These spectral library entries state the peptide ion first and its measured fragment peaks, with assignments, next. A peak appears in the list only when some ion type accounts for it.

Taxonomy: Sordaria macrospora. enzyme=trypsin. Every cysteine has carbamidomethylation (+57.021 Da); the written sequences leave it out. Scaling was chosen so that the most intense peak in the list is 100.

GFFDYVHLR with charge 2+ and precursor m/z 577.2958
BEGIN PEAKS
(86.097) 48 = immonium L/I
(110.072) 9 = immonium H
(120.081) 100 = immonium F
(136.076) 20 = immonium Y
(175.119) 21 = y1
(177.102) 66 = a2
(205.097) 18 = b2
(235.109) 6 = FD-CO internal
(263.103) 7 = FD internal
(288.202) 10 = y2
(344.201) 5 = y5++
(408.235) 4 = y3-NH3
(410.170) 4 = FFD internal
(425.262) 28 = y3
(475.246) 7 = y7++
(524.330) 26 = y4
(687.393) 48 = y5
(802.422) 48 = y6
(949.494) 36 = y7
END PEAKS
Posterior probability: 99%

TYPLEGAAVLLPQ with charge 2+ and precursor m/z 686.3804
BEGIN PEAKS
(130.050) 3 = y1-NH3
(147.076) 17 = y1
(183.149) 2 = PL-CO internal
(211.144) 3 = PL internal
(227.102) 5 = y2-NH3
(237.123) 7 = a2
(244.129) 100 = y2
(265.117) 2 = b2
(340.187) 6 = y3-NH3
(357.213) 5 = y3
(397.209) 3 = PLEG internal
(468.246) 4 = PLEGA internal
(539.283) 8 = PLEGAA internal
(586.285) 1 = b5-H2O
(714.344) 3 = b7-H2O
(751.436) 8 = y8-NH3
(785.383) 6 = b8-H2O
(803.400) 3 = b8
(884.448) 4 = b9-H2O
(902.468) 3 = b9
(997.525) 2 = b10-H2O
END PEAKS
Posterior probability: 99%